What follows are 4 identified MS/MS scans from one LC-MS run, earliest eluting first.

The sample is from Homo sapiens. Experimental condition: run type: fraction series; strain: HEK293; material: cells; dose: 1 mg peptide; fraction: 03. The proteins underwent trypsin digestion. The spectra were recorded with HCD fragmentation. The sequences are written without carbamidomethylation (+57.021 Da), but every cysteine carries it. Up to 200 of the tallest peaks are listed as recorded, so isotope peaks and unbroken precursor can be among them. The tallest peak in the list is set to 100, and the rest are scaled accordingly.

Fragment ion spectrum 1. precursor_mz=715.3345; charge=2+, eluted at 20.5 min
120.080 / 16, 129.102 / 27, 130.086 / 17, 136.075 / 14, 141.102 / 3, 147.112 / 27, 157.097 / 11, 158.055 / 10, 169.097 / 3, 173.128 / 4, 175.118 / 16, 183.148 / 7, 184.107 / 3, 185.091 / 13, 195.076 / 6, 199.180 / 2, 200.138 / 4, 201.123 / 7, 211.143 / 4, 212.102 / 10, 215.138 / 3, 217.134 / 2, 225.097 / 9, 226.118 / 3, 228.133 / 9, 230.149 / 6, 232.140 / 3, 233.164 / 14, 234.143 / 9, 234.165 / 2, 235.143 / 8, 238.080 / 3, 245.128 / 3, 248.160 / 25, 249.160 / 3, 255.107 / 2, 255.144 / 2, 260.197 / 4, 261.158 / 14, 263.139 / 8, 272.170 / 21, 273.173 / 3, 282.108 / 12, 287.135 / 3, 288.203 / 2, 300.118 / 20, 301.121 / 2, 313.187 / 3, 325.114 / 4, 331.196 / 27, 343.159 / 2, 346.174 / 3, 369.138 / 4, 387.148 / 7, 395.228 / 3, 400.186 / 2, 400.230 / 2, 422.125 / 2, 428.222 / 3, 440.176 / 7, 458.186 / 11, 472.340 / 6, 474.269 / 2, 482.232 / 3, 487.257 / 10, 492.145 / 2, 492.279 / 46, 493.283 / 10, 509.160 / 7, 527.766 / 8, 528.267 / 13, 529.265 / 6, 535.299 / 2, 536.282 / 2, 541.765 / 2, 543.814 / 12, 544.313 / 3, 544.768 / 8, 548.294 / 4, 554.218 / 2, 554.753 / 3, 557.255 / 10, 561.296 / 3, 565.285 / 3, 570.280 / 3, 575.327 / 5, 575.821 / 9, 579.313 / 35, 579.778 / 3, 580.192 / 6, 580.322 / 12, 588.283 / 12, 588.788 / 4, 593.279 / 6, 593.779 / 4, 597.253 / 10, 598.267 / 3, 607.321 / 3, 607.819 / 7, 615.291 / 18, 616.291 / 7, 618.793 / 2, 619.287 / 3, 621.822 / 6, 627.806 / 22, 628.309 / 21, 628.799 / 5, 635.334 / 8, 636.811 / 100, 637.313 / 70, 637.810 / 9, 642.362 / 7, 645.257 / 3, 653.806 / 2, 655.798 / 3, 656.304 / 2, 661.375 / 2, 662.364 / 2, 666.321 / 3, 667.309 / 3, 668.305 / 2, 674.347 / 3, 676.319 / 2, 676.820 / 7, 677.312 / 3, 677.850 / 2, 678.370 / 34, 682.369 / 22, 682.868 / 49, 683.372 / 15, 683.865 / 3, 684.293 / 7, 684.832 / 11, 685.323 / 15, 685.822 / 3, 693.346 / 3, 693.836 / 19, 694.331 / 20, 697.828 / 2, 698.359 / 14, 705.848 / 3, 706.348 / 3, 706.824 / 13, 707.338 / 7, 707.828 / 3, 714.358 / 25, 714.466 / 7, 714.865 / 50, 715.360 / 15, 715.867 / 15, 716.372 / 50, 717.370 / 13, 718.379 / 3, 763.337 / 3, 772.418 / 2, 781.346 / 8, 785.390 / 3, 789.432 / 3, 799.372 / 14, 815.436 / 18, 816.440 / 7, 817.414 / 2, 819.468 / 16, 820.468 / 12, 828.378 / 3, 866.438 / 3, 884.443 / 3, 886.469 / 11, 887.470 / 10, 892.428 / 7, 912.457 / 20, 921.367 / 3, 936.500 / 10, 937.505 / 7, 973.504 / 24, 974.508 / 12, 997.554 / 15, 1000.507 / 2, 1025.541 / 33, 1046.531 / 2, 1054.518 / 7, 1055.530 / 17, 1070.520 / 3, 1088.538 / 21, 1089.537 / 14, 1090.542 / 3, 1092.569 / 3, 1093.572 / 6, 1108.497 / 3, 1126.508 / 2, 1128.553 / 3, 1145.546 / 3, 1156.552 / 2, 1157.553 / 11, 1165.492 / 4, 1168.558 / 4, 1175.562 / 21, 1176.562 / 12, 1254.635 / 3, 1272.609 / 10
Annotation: [(147.112, "y1"), (248.160, "y2"), (395.228, "y3"), (492.279, "y4"), (579.313, "y5"), (815.436, "y7"), (886.469, "y8"), (973.504, "y9"), (487.257, "y9(2+)"), (1088.538, "y10"), (544.768, "y10(2+)"), (1175.562, "y11"), (588.283, "y11(2+)"), (1272.609, "y12"), (636.811, "y12(2+)"), (158.055, "b1"), (255.107, "b2"), (129.102, "y1-H2O"), (130.086, "y1-NH3"), (230.149, "y2-H2O"), (474.269, "y4-H2O"), (561.296, "y5-H2O"), (698.359, "y6-H2O"), (1070.520, "y10-H2O"), (1157.553, "y11-H2O"), (579.778, "y11-NH3(2+)"), (627.806, "y12-H2O(2+)"), (238.080, "b2-NH3"), (325.114, "b3-NH3"), (921.367, "b9-NH3"), (1165.492, "b11-NH3"), (706.824, "parent-NH3(2+)"), (282.108, "int. PSD-H2O"), (300.118, "int. PSD"), (346.174, "int. PFT"), (387.148, "int. PSDS"), (458.186, "int. PSDSA"), (557.255, "int. PSDSAV"), (120.080, "F immonium"), (301.121, "int. PSD iso1"), (493.283, "y4 iso1"), (580.322, "y5 iso1"), (588.788, "y11(2+) iso1"), (628.309, "y12-H2O(2+) iso1"), (637.313, "y12(2+) iso1"), (637.810, "y12(2+) iso2"), (816.440, "y7 iso1"), (887.470, "y8 iso1"), (974.508, "y9 iso1"), (1089.537, "y10 iso1"), (1090.542, "y10 iso2"), (1176.562, "y11 iso1")]
Best hit: [+43.0058]-NPSDSAVHSPFTK
Probability: 99%
Also possible: n/a

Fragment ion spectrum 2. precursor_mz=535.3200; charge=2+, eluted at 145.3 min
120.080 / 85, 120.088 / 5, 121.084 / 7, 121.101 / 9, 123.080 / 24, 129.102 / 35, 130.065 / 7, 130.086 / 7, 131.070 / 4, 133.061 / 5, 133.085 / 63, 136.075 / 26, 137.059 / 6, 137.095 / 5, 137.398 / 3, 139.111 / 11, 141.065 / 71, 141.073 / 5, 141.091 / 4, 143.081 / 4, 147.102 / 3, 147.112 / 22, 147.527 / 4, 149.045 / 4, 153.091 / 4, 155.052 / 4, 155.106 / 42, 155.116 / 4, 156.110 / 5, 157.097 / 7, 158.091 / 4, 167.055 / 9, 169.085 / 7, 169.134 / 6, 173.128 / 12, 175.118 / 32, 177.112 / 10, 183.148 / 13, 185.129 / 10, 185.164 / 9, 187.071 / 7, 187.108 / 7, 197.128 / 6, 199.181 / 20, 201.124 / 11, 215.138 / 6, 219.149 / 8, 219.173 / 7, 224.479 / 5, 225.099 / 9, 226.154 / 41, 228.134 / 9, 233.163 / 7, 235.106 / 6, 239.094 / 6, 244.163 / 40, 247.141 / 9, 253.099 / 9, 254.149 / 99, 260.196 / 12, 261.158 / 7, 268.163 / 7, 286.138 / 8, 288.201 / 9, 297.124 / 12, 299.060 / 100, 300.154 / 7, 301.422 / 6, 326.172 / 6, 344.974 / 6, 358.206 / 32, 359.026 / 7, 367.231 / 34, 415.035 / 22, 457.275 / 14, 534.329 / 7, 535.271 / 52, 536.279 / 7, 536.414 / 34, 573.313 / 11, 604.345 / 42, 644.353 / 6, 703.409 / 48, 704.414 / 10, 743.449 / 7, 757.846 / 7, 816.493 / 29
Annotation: [(147.112, "y1"), (244.163, "y2"), (358.206, "y3"), (457.275, "y4"), (604.345, "y5"), (703.409, "y6"), (816.493, "y7"), (141.065, "b1"), (254.149, "b2"), (367.231, "b3"), (129.102, "y1-H2O"), (130.086, "y1-NH3"), (226.154, "a2"), (219.149, "int. VF-CO"), (247.141, "int. VF"), (120.080, "F immonium"), (121.084, "F immonium iso1"), (704.414, "y6 iso1")]
Best hit: [+43.0058]-PLLVFVNPK
Probability: 99%
Also possible: n/a

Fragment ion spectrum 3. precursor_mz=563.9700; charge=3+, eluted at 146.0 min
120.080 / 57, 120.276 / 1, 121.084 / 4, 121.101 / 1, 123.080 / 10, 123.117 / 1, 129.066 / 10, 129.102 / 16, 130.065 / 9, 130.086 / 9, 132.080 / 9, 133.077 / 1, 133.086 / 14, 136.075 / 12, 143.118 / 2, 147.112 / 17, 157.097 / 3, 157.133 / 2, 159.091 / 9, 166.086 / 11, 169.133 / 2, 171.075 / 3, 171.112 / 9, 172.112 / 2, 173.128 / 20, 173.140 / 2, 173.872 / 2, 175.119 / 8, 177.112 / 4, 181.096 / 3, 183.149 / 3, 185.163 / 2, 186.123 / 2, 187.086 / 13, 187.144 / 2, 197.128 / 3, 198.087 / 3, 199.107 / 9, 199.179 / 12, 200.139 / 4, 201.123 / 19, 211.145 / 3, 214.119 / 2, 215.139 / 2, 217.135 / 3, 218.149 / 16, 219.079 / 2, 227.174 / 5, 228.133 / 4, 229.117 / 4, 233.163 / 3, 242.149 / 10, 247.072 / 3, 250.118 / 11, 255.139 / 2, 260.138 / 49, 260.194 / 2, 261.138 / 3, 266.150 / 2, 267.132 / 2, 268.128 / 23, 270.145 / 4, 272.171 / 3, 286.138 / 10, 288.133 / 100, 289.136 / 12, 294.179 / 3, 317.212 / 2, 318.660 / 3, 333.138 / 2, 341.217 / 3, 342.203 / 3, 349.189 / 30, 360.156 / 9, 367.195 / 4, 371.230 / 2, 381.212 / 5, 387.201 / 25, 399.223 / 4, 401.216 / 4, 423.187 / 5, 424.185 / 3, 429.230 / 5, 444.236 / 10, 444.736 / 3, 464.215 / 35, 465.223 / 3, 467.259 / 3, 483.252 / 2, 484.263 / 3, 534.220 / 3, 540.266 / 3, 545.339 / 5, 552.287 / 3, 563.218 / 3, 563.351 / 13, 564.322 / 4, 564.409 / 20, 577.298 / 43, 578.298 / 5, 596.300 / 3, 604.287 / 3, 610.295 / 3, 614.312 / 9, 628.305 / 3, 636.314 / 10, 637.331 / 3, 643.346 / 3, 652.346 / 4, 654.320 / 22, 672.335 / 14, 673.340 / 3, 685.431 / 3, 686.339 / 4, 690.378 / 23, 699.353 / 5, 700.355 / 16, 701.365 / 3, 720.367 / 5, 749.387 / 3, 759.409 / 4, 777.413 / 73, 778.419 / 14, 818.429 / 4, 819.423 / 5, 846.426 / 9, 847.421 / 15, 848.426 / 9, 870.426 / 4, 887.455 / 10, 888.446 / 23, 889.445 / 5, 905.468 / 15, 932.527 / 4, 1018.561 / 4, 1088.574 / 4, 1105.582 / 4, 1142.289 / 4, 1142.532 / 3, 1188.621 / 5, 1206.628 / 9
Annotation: [(147.112, "y1"), (218.149, "y2"), (349.189, "y3"), (464.215, "y4"), (577.298, "y5"), (690.378, "y6"), (777.413, "y7"), (905.468, "y8"), (1018.561, "y9"), (1105.582, "y10"), (1206.628, "y11"), (652.346, "y12(2+)"), (288.133, "b2"), (387.201, "b3"), (672.335, "b6"), (129.102, "y1-H2O"), (130.086, "y1-NH3"), (200.139, "y2-H2O"), (201.123, "y2-NH3"), (759.409, "y7-H2O"), (887.455, "y8-H2O"), (888.446, "y8-NH3"), (444.236, "y8-H2O(2+)"), (1188.621, "y11-H2O"), (643.346, "y12-H2O(2+)"), (654.320, "b6-H2O"), (260.138, "a2"), (169.133, "int. VP-CO"), (171.112, "int. PT-CO"), (181.096, "int. PT-H2O"), (197.128, "int. VP"), (199.107, "int. PT"), (199.179, "int. LI-CO"), (219.079, "int. DM-CO"), (227.174, "int. LI"), (229.117, "int. ID"), (242.149, "int. LQ"), (247.072, "int. DM"), (268.128, "int. PTS-H2O"), (286.138, "int. PTS"), (342.203, "int. LID"), (360.156, "int. IDM"), (399.223, "int. PTSL"), (429.230, "int. SLID"), (614.312, "int. PTSLQS"), (159.091, "W immonium"), (289.136, "b2 iso1"), (444.736, "y8-H2O(2+) iso1"), (578.298, "y5 iso1"), (673.340, "b6 iso1"), (778.419, "y7 iso1"), (889.445, "y8-NH3 iso1")]
Best hit: TWVPTSLQSLIDMAK
Probability: 90%
Also possible: n/a

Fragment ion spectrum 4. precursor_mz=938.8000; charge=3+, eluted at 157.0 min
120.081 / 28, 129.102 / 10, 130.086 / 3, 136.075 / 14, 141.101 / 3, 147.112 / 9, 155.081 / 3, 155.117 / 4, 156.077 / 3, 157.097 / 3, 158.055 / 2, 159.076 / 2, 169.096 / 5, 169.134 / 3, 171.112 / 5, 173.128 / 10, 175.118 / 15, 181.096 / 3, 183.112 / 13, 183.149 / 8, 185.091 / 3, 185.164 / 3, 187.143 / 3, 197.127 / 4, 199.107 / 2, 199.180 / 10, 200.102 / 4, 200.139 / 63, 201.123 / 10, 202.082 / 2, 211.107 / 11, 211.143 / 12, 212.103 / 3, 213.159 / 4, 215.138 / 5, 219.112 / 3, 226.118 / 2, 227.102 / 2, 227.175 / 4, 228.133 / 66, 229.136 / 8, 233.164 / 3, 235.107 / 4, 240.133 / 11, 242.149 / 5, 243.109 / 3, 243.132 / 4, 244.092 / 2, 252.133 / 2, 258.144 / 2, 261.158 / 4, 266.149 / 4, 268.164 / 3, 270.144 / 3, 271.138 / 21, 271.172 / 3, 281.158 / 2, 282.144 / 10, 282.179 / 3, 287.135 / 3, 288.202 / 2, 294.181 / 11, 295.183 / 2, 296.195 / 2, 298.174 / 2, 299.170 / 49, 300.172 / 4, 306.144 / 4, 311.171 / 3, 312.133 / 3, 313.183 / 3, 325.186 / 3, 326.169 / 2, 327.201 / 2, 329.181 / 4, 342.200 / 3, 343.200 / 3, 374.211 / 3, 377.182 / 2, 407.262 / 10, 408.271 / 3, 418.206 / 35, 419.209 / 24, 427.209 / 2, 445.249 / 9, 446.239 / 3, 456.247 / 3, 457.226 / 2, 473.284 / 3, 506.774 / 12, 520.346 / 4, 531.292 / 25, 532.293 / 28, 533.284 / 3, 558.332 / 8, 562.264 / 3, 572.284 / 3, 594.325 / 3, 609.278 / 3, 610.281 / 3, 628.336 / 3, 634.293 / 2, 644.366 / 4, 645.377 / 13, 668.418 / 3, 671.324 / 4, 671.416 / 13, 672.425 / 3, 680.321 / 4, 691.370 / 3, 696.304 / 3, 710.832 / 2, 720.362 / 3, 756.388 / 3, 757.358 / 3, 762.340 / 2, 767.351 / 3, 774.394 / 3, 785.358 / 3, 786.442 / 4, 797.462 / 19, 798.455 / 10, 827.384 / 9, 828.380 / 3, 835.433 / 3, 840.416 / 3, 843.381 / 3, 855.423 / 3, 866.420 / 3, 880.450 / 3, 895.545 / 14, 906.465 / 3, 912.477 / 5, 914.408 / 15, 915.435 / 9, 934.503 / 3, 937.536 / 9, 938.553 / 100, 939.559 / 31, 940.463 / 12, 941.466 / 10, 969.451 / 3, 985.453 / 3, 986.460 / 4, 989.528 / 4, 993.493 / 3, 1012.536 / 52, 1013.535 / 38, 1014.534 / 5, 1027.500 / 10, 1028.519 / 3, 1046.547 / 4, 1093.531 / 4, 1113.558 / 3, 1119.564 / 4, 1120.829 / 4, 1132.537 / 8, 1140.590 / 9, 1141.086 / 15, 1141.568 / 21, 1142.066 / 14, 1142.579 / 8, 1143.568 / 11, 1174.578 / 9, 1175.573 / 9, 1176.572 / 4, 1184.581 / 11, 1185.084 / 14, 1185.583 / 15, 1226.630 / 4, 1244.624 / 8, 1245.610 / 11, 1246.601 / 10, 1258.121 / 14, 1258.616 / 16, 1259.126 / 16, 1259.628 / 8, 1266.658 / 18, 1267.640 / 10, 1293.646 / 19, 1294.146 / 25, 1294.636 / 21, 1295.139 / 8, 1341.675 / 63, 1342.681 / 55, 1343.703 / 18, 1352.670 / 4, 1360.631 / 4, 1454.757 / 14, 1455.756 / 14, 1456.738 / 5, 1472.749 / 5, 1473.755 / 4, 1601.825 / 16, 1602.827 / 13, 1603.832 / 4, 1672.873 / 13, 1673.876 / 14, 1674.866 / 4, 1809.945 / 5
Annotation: [(175.118, "y1"), (374.211, "y3"), (445.249, "y4"), (558.332, "y5"), (671.416, "y6"), (786.442, "y7"), (1012.536, "y9"), (506.774, "y9(2+)"), (1143.568, "y10"), (1244.624, "y11"), (1341.675, "y12"), (1454.757, "y13"), (1601.825, "y14"), (1672.873, "y15"), (1184.581, "y22(2+)"), (1258.121, "y23(2+)"), (1293.646, "y24(2+)"), (228.133, "b2"), (299.170, "b3"), (446.239, "b4"), (680.321, "b13(2+)"), (211.107, "b2-NH3"), (281.158, "b3-H2O"), (282.144, "b3-NH3"), (915.435, "b9-H2O"), (986.460, "b10-H2O"), (562.264, "b11-H2O(2+)"), (671.324, "b13-H2O(2+)"), (200.139, "a2"), (271.172, "a3"), (141.101, "int. PA-CO"), (157.097, "int. SP-CO"), (169.096, "int. PA"), (171.112, "int. PT-CO"), (181.096, "int. PT-H2O"), (183.149, "int. LP-CO"), (185.091, "int. SP"), (199.107, "int. PT"), (199.180, "int. LL-CO"), (200.102, "int. AQ"), (211.143, "int. LP"), (219.112, "int. AF"), (227.102, "int. PE"), (227.175, "int. LL"), (233.164, "int. FL-CO"), (235.107, "int. FS"), (252.133, "int. PAT-H2O"), (261.158, "int. FL"), (270.144, "int. PAT"), (271.138, "int. AQA"), (306.144, "int. AFS"), (313.183, "int. LAQ"), (342.200, "int. DLL"), (427.209, "int. AHAF"), (609.278, "int. PATMAH"), (120.081, "F immonium"), (229.136, "b2 iso1"), (300.172, "b3 iso1"), (610.281, "int. PATMAH iso1"), (672.425, "y6 iso1"), (1013.535, "y9 iso1"), (1014.534, "y9 iso2"), (1185.084, "y22(2+) iso1"), (1185.583, "y22(2+) iso2"), (1258.616, "y23(2+) iso1"), (1259.126, "y23(2+) iso2"), (1259.628, "y23(2+) iso3"), (1294.146, "y24(2+) iso1"), (1294.636, "y24(2+) iso2"), (1295.139, "y24(2+) iso3"), (1342.681, "y12 iso1"), (1455.756, "y13 iso1"), (1602.827, "y14 iso1"), (1603.832, "y14 iso2"), (1673.876, "y15 iso1"), (1674.866, "y15 iso2")]
Best hit: NLAFSPATMAHAFLPTMPEDLLAQAR picked at isotope +1
Probability: 90%
Also possible: n/a